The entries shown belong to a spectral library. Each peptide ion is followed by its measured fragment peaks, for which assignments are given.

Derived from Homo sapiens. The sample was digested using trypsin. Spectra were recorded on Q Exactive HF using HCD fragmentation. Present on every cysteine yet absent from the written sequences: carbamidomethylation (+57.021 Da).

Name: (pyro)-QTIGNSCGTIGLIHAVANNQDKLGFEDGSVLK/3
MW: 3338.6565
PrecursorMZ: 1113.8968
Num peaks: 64
129.102 30 y1-H2O
130.086 20 y1-NH3
147.113 41 y1
202.082 14 NS internal
259.104 19 GNS internal
260.196 40 y2
262.151 20
285.156 30 IGN internal
298.176 16 a3
304.020 20
308.159 32 b3-H2O
326.171 29 b3
383.192 33 b4
437.287 15
452.213 25
465.282 22
497.236 45 b5
503.319 83 y5
566.256 29 b6-H2O
584.266 96 b6
618.343 20 y6
747.388 14 y7
867.332 15
867.936 52 y16^2
884.355 17 b9-H2O
885.345 15 b9-NH3
902.368 13 b9
917.466 16 y17^2
917.975 20 y17^2 isotope
932.478 17
933.466 16 y9-H2O
951.473 68 y9
959.164 15
1005.507 32 y29^3
1013.007 16 y19-NH3^2
1021.517 84 y19^2
1046.553 14 y10-H2O
1064.562 50 y10
1071.234 15
1078.061 34 y20^2
1089.212 15
1107.898 23 p-H2O^3
1108.226 51 p-NH3^3
1121.385 26
1134.592 16 y21^2
1144.031 21
1154.601 25 y22-NH3^2
1163.114 100 y22^2
1177.974 24
1192.657 30 y11
1219.660 20 y23^2
1220.160 40 y23^2 isotope
1270.677 23
1290.181 19 y25-NH3^2
1298.689 48 y25^2
1299.191 86 y25^2 isotope
1307.677 15 y12
1370.195 17 y26-NH3^2
1378.703 45 y26^2
1413.710 14 y27-NH3^2
1422.220 38 y27^2
1437.740 38
1605.808 16 b16
1735.864 14
Reliability: 99%